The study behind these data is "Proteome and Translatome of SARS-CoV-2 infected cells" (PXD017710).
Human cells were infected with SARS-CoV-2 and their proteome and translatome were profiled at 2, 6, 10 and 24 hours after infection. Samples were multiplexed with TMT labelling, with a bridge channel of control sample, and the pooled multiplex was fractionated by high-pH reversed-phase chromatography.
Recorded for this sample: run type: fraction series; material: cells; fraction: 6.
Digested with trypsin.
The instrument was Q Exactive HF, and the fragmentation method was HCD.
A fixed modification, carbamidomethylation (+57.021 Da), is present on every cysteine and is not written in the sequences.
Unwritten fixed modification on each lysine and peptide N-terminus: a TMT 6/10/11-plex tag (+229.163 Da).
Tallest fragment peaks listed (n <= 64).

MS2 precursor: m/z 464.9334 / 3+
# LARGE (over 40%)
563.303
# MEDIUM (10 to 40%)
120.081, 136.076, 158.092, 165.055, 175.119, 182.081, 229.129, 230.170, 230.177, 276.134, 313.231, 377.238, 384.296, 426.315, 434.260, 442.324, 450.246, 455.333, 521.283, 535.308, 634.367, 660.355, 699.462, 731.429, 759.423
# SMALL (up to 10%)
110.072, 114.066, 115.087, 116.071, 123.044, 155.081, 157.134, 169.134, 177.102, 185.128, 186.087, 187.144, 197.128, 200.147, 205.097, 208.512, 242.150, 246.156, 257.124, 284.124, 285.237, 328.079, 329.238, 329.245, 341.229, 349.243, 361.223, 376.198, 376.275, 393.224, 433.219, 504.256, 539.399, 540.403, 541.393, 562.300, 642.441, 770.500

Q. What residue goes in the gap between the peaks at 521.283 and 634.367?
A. Gap of 113.084 observed, consistent with residue mass 113.084 for leucine or isoleucine (L/I).

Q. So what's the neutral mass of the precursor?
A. Applying (m/z − 1.00728) × 3 yields 1391.778 Da.

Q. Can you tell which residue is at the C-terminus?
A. Arginine, written R.

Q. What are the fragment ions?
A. 175.119 is y1 | 246.156 is y2 | 393.224 is y3 | 450.246 is y4 | 521.283 is y5 | 634.367 is y6 | 377.238 is b1 | 434.260 is b2 | 563.303 is b3 | 660.355 is b4 | 759.423 is b5 | 158.092 is y1-NH3 | 229.129 is y2-NH3 | 376.198 is y3-NH3 | 433.219 is y4-NH3 | 504.256 is y5-NH3 | 349.243 is a1 | 535.308 is a3 | 731.429 is a5 | 157.134 is int LA-CO | 169.134 is int PV-CO | 177.102 is int GF-CO | 185.128 is int LA | 197.128 is int PV | 205.097 is int GF | 242.150 is int LAG | 276.134 is int AGF | 284.124 is int GEP | 120.081 is F immonium | 230.170 is whole tag

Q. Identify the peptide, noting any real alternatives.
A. FGEPVLAGFAR
Confidence: 99%

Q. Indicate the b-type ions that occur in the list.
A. b1, b2, b3, b4 and b5.

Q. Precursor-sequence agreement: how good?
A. The error is +1.4 ppm relative to the theoretical m/z of 464.9328.

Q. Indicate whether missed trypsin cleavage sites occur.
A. Count: 0.

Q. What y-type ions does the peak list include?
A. y1, y2, y3, y4, y5 and y6.